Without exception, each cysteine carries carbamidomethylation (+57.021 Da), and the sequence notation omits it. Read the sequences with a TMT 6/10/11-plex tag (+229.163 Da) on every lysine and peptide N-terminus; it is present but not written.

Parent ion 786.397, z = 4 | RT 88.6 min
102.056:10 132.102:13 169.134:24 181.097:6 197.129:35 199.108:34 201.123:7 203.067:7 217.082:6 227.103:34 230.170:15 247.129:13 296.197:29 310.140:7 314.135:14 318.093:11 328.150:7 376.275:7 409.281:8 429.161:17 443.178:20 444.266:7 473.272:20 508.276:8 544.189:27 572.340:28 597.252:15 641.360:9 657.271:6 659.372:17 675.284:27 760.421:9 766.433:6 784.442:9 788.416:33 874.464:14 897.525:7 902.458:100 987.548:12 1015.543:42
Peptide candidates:
1. GWVSENIPVVITTEPTEDATVPESDDL 90%
Chemical formula: C135[13C]4H217N30[15N]O51
Theoretical neutral mass: 3141.5444 Da
Share of listed intensity explained: 92%
Cleavages seen: 9 of 26
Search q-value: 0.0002
From protein: Myozenin-2 (Myoz2, Q9JJW5)
Protein positions: 238-264
Species: Mus musculus
Neutral mass: 3141.559 Da
Assignments:
102.056 10 immonium E
132.102 13 y1
169.134 24 PV-CO internal
181.097 6 PT-H2O internal
197.129 35 PV internal
199.108 34 PT internal
201.123 7 TV internal
203.067 7 SD internal
217.082 6 SE internal
227.103 34 EP internal
230.170 15 whole tag
247.129 13 y2
296.197 29 PVV internal
310.140 7 TEP-H2O internal
314.135 14 PES internal
318.093 11 SDD internal
328.150 7 TEP internal
376.275 7 none
409.281 8 IPVV internal
429.161 17 PESD internal
443.178 20 PTED internal
444.266 7 none
473.272 20 b2
508.276 8 none
544.189 27 PESDD internal
572.340 28 b3
597.252 15 none
641.360 9 b4-H2O
657.271 6 y6-H2O
659.372 17 b4
675.284 27 y6
760.421 9 a5
766.433 6 none
784.442 9 none
788.416 33 b5
874.464 14 a6
897.525 7 none
902.458 100 b6
987.548 12 a7
1015.543 42 b7

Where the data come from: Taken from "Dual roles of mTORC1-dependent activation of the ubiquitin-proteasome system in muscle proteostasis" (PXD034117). The sample was sourced from Mus musculus. Gastrocnemius or tibialis anterior lysed in SDC, trypsin digested, TMT 10-plex labeled, high-pH fractionated into 12 fractions; nanoLC (EASY-nLC 1000, C18, 90 min gradient) on Q Exactive HF, HCD. Experimental condition: material: skeletal muscle. Proteins were subjected to digestion with trypsin. MS/MS acquired on Q Exactive HF.